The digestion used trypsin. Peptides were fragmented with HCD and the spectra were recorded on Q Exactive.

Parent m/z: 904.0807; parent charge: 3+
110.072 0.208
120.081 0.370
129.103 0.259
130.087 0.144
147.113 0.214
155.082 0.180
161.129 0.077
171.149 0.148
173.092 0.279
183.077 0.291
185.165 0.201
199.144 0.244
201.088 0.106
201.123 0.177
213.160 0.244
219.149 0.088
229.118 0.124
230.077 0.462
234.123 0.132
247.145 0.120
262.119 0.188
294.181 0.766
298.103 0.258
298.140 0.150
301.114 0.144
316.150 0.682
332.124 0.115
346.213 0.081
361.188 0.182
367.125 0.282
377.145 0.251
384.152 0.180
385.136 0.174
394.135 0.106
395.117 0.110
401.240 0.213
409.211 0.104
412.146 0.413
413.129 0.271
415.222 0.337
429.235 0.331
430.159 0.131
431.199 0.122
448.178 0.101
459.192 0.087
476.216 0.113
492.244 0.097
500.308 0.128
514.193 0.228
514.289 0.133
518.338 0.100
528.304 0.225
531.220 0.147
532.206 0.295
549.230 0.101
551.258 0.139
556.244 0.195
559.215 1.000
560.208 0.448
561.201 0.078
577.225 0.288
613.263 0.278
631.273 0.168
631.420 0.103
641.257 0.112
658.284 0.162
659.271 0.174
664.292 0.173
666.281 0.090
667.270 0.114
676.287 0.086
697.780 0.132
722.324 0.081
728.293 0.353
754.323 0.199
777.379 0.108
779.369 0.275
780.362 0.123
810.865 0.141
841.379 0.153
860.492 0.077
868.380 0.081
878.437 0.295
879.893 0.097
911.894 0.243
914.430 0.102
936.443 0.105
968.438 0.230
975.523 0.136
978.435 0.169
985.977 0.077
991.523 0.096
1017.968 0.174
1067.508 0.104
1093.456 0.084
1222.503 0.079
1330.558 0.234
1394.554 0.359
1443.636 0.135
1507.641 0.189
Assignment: EADNFVVLSDILGDEDHLGDM[Oxidation]DFK 99%
PTMs: oxidation on M21
Formula: C117H176N28O44S
Share of listed intensity explained: 71%
Bond coverage: 19 of 23
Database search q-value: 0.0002
Observed mass: 2709.220 Da
Residues whose order the peaks leave open: E1-A2, D3-N4, G13-D14, G19-D20
Ions assigned:
imm. H: 110.072
imm. F: 120.081
y(1)-H2O: 129.103
y(1)-NH3: 130.087
y(1): 147.113
int VV-CO: 171.149
a(2): 173.092
b(2)-H2O: 183.077
int VL-CO: 185.165
int VV: 199.144
b(2): 201.088
int LS: 201.123
int VL: 213.160
int FV-CO: 219.149
int DI: 229.118
int DN: 230.077
int NF-CO: 234.123
int FV: 247.145
int NF: 262.119
y(2): 294.181
b(3)-H2O: 298.103
int LSD-H2O: 298.140
int ADN: 301.114
int LSD: 316.150
int FVV: 346.213
int NFV: 361.188
int DNF: 377.145
y(3): 409.211
b(4)-H2O: 412.146
b(4)-NH3: 413.129
int VLSD: 415.222
int LSDI: 429.235
b(4): 430.159
int DNFV: 476.216
y(4)-CH4SO: 492.244
a(5): 549.230
y(4): 556.244
b(5)-H2O: 559.215
b(5): 577.225
b(6)-H2O: 658.284
b(6)-NH3: 659.271
y(6)-CH4SO: 664.292
b(6): 676.287
y(12)++: 697.780
y(13)-CH4SO++: 722.324
y(6): 728.293
y(13)++: 754.323
y(7)-CH4SO: 777.379
y(14)++: 810.865
y(7): 841.379
y(15)++: 868.380
y(16)-CH4SO++: 879.893
y(16)++: 911.894
y(17)-CH4SO++: 936.443
y(17)++: 968.438
y(8): 978.435
y(18)-CH4SO++: 985.977
y(18)++: 1017.968
y(19)++: 1067.508
y(9): 1093.456
y(10): 1222.503
y(12)-CH4SO: 1330.558
y(12): 1394.554
y(13)-CH4SO: 1443.636
y(13): 1507.641